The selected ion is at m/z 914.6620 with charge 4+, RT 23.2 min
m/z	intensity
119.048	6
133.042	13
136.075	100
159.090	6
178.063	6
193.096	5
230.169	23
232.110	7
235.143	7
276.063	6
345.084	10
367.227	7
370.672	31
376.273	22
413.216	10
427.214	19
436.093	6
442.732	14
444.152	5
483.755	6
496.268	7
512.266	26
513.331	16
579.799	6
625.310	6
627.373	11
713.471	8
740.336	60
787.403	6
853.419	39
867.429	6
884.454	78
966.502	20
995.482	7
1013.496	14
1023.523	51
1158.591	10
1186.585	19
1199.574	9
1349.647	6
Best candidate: [+229.1629]-HEEDLLGYYVDC[+57.0215]C[+57.0215]VAGTNMWEPC[+57.0215]NHK[+229.1629] (confident, 99%)
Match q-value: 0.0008 | Order taken from the database: V10-M19
Fragment annotation: y1 (376.273); y2 (513.331); y3 (627.373); y4 (787.403); y5 (884.454); y5²⁺ (442.732); y6 (1013.496); y7 (1199.574); b1 (367.227); b2 (496.268); b3 (625.310); b4 (740.336); b4²⁺ (370.672); b5 (853.419); b5²⁺ (427.214); b6 (966.502); b6²⁺ (483.755); b7 (1023.523); b7²⁺ (512.266); b8 (1186.585); b9 (1349.647); y5-NH3 (867.429); y6-H2O (995.482); a8 (1158.591); internal-DC[+57.0215] (276.063); internal-DC[+57.0215]C[+57.0215] (436.093); imm C(cam) (133.042); imm Y (136.075); imm W (159.090); intact tag (230.169)

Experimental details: The protease here was trypsin. These are HCD spectra.